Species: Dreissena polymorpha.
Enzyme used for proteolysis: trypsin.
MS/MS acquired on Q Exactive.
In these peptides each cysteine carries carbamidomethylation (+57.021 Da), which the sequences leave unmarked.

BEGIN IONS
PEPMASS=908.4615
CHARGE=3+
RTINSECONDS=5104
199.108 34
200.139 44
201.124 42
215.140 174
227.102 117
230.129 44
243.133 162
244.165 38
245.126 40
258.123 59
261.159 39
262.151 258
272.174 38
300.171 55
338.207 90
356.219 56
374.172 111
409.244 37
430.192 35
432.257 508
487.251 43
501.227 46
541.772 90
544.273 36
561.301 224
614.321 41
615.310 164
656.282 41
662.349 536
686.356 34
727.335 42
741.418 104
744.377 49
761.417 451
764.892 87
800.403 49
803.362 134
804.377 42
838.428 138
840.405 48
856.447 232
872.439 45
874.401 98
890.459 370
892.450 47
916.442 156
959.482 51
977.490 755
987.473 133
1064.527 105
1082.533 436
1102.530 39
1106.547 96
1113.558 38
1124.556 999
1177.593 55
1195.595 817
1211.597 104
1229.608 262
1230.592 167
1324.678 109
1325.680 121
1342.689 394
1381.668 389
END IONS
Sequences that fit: {"ELLAKGEDPEFLWAFSEVTEGISR": "confident"}
Formula: C124H187N29O40; Intensity explained: 89%; Cleavages seen: 16 of 23; From protein: EF-hand domain-containing protein (DPMN_034142, A0A9D4M6Z6); Residues: 88-111; Organism: Dreissena polymorpha; Measured neutral mass: 2722.363 Da; Order taken from the database: E1-L2, A4-E7, P9-E10, G21-I22, S23-R24
What each peak is: y_10+ at 1124.556; y_11+ at 1195.595; y_9+ at 977.490; y_6+ at 662.349; y_4+ at 432.257; y_7+ at 761.417; b_10+ at 1082.533; b_12+ at 1342.689; y_12+ at 1381.668; y_8+ at 890.459; b_11+ at 1229.608; y_2+ at 262.151; b_8+ at 856.447; y_5+ at 561.301; a_2+ at 215.140; b_11++ at 615.310; b_2+ at 243.133; b_8-H2O+ at 838.428; b_12-NH3+ at 1325.680; int(PE) at 227.102; int(PEF) at 374.172; b_12-H2O+ at 1324.678; b_10-H2O+ at 1064.527; b_7+ at 741.418; b_11-H2O+ at 1211.597; y_10-H2O+ at 1106.547; b_3-H2O+ at 338.207; b_10++ at 541.772; b_13++ at 764.892; int(WA) at 258.123; b_3+ at 356.219; y_11-H2O+ at 1177.593; int(LW) at 300.171; y_9-H2O+ at 959.482; int(PEFLWA) at 744.377; b_14++ at 800.403; y_8-H2O+ at 872.439; int(WA-CO) at 230.129; int(AK) at 200.139; int(VT) at 201.124; y_2-NH3+ at 245.126; int(FL) at 261.159; int(LW-CO) at 272.174; b_4-H2O+ at 409.244; y_5-NH3+ at 544.273; int(KGED) at 430.192; int(PE-CO) at 199.108